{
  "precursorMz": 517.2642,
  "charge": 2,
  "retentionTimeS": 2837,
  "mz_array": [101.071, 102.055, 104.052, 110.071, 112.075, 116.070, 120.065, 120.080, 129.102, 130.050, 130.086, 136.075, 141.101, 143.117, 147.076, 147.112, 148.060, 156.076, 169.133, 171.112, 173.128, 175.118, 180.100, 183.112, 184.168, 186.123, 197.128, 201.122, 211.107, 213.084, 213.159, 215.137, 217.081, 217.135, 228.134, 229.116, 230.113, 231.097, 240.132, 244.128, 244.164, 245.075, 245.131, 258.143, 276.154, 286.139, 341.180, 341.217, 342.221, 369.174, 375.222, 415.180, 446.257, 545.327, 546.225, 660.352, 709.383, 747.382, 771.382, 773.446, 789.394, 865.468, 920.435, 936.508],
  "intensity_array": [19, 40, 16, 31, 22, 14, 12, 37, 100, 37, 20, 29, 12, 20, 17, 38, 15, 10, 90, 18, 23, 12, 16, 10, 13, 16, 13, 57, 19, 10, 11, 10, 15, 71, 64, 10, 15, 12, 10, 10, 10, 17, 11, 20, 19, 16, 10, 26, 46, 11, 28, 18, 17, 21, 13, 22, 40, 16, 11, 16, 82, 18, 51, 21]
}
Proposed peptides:
1) IMEDVAVQ[Deamidated]K - very high
Elemental formula: C44H76N10O16S; Monoisotopic mass: 1032.5161 Da; Mass error: -2.2 ppm; Explained intensity: 38%; Backbone bonds with an ion: 8 of 8; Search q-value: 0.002; Species: Blautia producta; Order not shown by the fragments: none
Annotated peaks: [(102.055, "E immonium"), (104.052, "M immonium"), (129.102, "y1-H2O"), (130.086, "y1-NH3"), (147.112, "y1"), (217.135, "a2"), (245.131, "b2"), (258.143, "y2-H2O"), (276.154, "y2"), (286.139, "internal DVA"), (375.222, "y3"), (415.180, "internal EDVA"), (446.257, "y4"), (545.327, "y5"), (660.352, "y6"), (771.382, "y7-H2O"), (789.394, "y7"), (920.435, "y8")]

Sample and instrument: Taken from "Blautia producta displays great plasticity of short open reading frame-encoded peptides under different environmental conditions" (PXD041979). Sample origin: Blautia producta ATCC 27340 = DSM 2950. These conditions combined YCFA or BHI medium, different pH values and supplements (yeast extract, short-chain fatty acids or LPS). Full proteomes and low-molecular-weight fractions (after acidic or basic depletion of large proteins) were analysed by bottom-up proteomics, and two conditions were also analysed by top-down proteomics. Recorded for this sample: strain: DSM 2950; genome: CP039126; material: cells; time: exponential phase; medium: YCFA; extract: low-molecular-weight fraction, basic depletion (ACN/TEAB). The proteins had been digested by trypsin. Fragmented using HCD.